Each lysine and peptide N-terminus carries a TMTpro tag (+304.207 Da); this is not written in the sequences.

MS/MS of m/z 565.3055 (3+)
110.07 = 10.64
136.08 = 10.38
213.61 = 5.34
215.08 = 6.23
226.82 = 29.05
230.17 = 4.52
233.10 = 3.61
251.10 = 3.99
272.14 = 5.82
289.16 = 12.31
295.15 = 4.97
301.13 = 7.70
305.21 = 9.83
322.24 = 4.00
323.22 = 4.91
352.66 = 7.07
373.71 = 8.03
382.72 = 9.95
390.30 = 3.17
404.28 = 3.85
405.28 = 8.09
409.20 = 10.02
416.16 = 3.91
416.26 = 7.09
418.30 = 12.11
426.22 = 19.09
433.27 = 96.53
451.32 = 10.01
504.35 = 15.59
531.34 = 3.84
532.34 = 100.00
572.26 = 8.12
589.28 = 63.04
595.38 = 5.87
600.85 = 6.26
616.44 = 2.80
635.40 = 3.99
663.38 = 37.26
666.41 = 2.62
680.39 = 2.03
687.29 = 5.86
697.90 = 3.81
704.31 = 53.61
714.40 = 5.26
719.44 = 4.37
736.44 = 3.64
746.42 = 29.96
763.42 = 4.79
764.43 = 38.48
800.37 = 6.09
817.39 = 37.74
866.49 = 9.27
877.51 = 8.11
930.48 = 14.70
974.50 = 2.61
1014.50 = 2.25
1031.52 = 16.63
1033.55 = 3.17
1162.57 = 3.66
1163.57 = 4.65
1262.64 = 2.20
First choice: QVMTLLDYHNR - 0.99
Calculated monoisotopic mass: 1692.8942 Da | Precursor mass error: +0.3 ppm | Intensity explained: 79% | Bond coverage: 9 of 10 | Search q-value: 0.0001 | Protein's organism: Bdellovibrio bacteriovorus | Residues whose order the peaks leave open: N10-R11
Peak annotations: 289.16 (y2 +NR), 426.22 (y3 +H), 213.61 (y3(2+)), 589.28 (y4 +Y), 295.15 (y4(2+)), 704.31 (y5 +D), 352.66 (y5(2+)), 817.39 (y6 +L), 930.48 (y7 +L), 1031.52 (y8 +T), 1162.57 (y9 +M), 433.27 (b1 +Q), 532.34 (b2 +V), 663.38 (b3 +M), 764.43 (b4 +T), 877.51 (b5 +L), 272.14 (y2-NH3), 572.26 (y4-NH3), 687.29 (y5-NH3), 800.37 (y6-NH3), 1014.50 (y8-NH3), 746.42 (b4-H2O), 405.28 (a1), 504.35 (a2), 736.44 (a4), 215.08 (internal MT-H2O), 233.10 (internal MT), 301.13 (internal YH), 416.16 (internal DYH), 110.07 (Imm-H), 136.08 (Imm-Y), 305.21 (cleaved tag), 1163.57 (y9 iso1)

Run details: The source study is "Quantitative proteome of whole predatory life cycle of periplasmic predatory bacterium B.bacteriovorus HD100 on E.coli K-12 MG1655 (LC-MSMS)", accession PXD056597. The sample is from Bdellovibrio bacteriovorus HD100. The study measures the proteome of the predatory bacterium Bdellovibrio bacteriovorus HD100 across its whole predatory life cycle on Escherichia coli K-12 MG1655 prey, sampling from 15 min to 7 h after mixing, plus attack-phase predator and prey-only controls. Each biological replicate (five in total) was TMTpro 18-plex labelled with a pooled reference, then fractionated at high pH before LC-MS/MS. Sample details: strain: HD100 and K-12 MG1655; material: cell pellet; genotype: wild type; medium: Ca/HEPES buffer. Proteins were digested with trypsin. Source instrument: Orbitrap Fusion Lumos.